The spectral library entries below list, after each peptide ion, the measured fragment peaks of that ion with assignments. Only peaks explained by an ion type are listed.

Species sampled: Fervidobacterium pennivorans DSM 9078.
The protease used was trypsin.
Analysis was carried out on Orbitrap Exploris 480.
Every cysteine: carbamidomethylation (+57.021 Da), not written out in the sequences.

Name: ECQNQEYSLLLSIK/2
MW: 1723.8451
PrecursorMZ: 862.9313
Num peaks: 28
129.102 685 y1-H2O
130.086 270 y1-NH3
133.043 241 immonium C(cam)
136.076 333 immonium Y
147.113 658 y1
199.181 145 internal LL-CO
227.175 184 internal LL
243.108 297 internal QN
260.196 258 y2
272.070 724 b2-H2O
289.096 209 internal CQ
290.080 391 b2
347.228 999 y3
400.128 320 b3-H2O
460.313 638 y4
573.396 463 y5
642.226 246 b5-H2O
686.478 254 y6
771.272 235 b6-H2O
773.514 685 y7
936.575 799 y8
1065.620 761 y9
1176.645 192 y10-NH3
1193.683 334 y10
1290.695 156 y11-NH3
1307.716 396 y11
1418.742 194 y12-NH3
1435.775 172 y12
How sure: 0.99

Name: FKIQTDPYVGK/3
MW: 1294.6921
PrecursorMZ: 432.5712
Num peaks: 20
120.081 991 immonium F
129.102 999 y1-H2O
130.086 126 y1-NH3
136.076 530 immonium Y
147.113 275 y1
186.123 110 b3-H2O^2
204.134 619 y2
217.081 76 internal TD
233.128 221 internal PY-CO
242.151 119 internal IQ
261.123 332 internal PY
276.171 141 b2
282.163 321 y5^2
303.203 380 y3
343.199 60 internal IQT
358.188 57 b6-H2O^2
389.259 67 b3
466.266 195 y4
563.318 514 y5
733.392 94 b6
How sure: 0.99

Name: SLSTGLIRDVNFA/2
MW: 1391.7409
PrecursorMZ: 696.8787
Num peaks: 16
120.081 867 immonium F
171.112 116 internal GL
173.128 999 a2
199.180 493 internal LI-CO
201.123 432 b2
227.176 170 internal LI
237.123 206 y2
721.363 106 y6
834.450 174 y7
943.523 94 b9
947.530 107 y8
1004.553 228 y9
1042.593 87 b10
1105.596 179 y10
1156.626 355 b11
1192.629 429 y11
How sure: 0.99

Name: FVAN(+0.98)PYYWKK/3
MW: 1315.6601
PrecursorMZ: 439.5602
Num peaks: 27
120.081 999 immonium F
129.102 180 y1-H2O
130.086 46 y1-NH3
136.076 270 immonium Y
143.118 52 internal VA-CO
147.113 73 y1
159.076 62 internal AN(+0.98)-CO
159.092 57 immonium W
171.113 32 internal VA
187.071 47 internal AN(+0.98)
219.149 324 a2
233.128 98 internal PY-CO
247.144 64 b2
261.125 73 internal PY
275.208 75 y2
315.182 50 internal WK
322.153 30 internal YW-CO
350.151 35 internal YW
424.186 50 internal PYY
433.211 24 b4
442.737 206 y6^2
461.286 64 y3
500.248 22 y7^2
610.263 24 internal PYYW
624.350 130 y4
787.414 80 y5
884.465 137 y6
How sure: 0.99

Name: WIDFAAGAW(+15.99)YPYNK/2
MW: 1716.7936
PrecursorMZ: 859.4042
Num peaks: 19
120.081 455 immonium F
129.102 424 y1-H2O
136.075 454 immonium Y
147.113 183 y1
159.091 674 immonium W
261.122 119 internal YP
261.156 253 y2
272.176 901 a2
300.171 163 b2
334.138 138 internal DFA
415.196 215 b3
504.244 121 y4-NH3
521.272 999 y4
684.333 237 y5
886.411 118 y6
1014.472 226 y8
1085.505 242 y9
1156.535 144 y10
1418.640 230 y12
How sure: 0.90

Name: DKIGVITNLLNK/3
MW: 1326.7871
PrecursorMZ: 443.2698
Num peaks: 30
129.102 763 y1-H2O
130.086 125 y1-NH3
147.113 244 y1
199.180 96 internal LL-CO
200.139 159 internal NL-CO
216.098 312 internal TN
226.118 327 b2-H2O
227.175 88 internal LL
228.134 223 internal NL
244.129 359 b2
261.156 690 y2
270.182 116 internal IGV
329.181 233 internal ITN
339.203 161 b3-H2O
341.219 116 internal NLL
343.199 77 y6-NH3^2
357.212 132 b3
374.239 484 y3
398.274 88 internal KIGV
414.233 165 b4
485.308 207 a5
487.324 298 y4
496.273 76 b5-NH3
513.302 999 b5
584.339 129 y5-NH3
598.391 92 a6
601.370 340 y5
626.390 196 b6
685.388 155 y6-NH3
702.413 565 y6
How sure: 0.99